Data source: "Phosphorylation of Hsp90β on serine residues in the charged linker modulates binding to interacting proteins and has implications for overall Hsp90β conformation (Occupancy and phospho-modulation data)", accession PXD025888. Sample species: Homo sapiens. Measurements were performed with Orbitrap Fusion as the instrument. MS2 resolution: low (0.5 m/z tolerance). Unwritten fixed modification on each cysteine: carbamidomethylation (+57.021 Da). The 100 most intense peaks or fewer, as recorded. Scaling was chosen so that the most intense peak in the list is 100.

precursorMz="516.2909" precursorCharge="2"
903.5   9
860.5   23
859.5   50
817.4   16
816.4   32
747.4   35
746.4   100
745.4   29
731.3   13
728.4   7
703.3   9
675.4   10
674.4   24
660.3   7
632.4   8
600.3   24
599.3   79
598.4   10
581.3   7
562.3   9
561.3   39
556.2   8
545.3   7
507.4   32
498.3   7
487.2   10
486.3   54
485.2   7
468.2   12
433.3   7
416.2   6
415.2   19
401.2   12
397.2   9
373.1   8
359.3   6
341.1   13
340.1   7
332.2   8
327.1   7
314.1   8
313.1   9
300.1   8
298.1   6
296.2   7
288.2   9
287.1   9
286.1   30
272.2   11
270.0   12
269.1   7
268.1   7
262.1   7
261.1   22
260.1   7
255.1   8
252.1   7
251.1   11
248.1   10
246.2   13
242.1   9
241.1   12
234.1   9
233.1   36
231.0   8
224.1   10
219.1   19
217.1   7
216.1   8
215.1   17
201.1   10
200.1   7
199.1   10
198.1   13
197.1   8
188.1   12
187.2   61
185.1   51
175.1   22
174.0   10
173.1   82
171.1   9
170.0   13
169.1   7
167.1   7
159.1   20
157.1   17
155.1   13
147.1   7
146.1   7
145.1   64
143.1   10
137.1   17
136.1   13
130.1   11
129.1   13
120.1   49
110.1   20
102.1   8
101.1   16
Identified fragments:
185.1	y1
314.1	y2
415.2	y3
486.3	y4
599.3	y5
300.1	y5^2
746.4	y6
859.5	y7
173.1	b2
286.1	b3
433.3	b4
167.1	y1-18
296.2	y2-18
397.2	y3-18
468.2	y4-18
581.3	y5-18
728.4	y6-18
155.1	b2-18
268.1	b3-18
145.1	a2
507.4	precursor-18^2
120.1	imm F
416.2	y3 isotope
487.2	y4 isotope
600.3	y5 isotope
747.4	y6 isotope
860.5	y7 isotope
Possible peptides:
  TALFLATER(+10), 99%
Modified residues: a heavy SILAC label on R9 | Formula: C40[13C]6H76N8[15N]4O14 | Monoisotopic mass: 1030.5687 Da | Explained intensity: 46% | Bond coverage: 7 of 8 | Protein: Serine/threonine-protein phosphatase 6 regulatory ankyrin repeat subunit C (ANKRD52, Q8NB46) | Residues: 620-628 | Species: Homo sapiens | Neutral mass: 1030.567 Da | Residues the ladder does not order: T1-A2